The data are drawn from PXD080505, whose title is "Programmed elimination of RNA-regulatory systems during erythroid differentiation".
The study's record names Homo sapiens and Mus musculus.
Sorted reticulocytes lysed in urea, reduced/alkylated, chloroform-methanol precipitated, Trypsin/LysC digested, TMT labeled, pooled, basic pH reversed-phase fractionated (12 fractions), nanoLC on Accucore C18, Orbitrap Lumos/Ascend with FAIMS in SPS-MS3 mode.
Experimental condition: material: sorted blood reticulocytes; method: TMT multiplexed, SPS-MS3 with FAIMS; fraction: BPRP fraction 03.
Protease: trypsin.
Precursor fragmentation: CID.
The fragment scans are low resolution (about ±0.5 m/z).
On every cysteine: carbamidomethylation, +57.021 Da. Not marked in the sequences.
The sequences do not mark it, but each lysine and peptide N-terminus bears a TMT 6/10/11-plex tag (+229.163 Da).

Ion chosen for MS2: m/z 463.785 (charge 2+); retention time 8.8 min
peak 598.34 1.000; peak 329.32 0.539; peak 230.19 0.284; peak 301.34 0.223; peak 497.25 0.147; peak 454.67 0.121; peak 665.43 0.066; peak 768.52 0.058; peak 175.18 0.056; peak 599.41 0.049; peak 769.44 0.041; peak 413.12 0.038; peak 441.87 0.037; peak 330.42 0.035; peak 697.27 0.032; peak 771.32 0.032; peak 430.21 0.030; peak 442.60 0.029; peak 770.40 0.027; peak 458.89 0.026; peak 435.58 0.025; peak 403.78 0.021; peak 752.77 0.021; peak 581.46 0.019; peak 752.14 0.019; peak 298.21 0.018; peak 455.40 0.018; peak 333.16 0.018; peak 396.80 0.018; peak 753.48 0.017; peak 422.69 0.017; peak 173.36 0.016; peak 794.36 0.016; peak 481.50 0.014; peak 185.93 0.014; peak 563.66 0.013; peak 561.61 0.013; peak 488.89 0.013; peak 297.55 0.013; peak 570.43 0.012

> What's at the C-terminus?
Arginine, written R.

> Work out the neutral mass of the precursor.
It comes to 925.555 Da, via (m/z − 1.00728) × 2.

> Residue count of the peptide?
7 residues.

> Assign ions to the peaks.
175.18 → y1 +R
430.21 → y4 +PAS
598.34 → y6 +PA
329.32 → b1 +V
497.25 → b3 +PA
665.43 → b5 +PA
413.12 → y4-17
301.34 → a1
454.67 → p-18(2+)
599.41 → y6 13C

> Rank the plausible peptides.
VPAPASR
Match confidence: 90%
Next best: none found

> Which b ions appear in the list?
b1, b3 and b5.

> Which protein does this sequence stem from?
Rho guanine nucleotide exchange factor 1 (ARHGEF1, Q92888, Homo sapiens), residues 764 to 770 (shared; other genes: 1).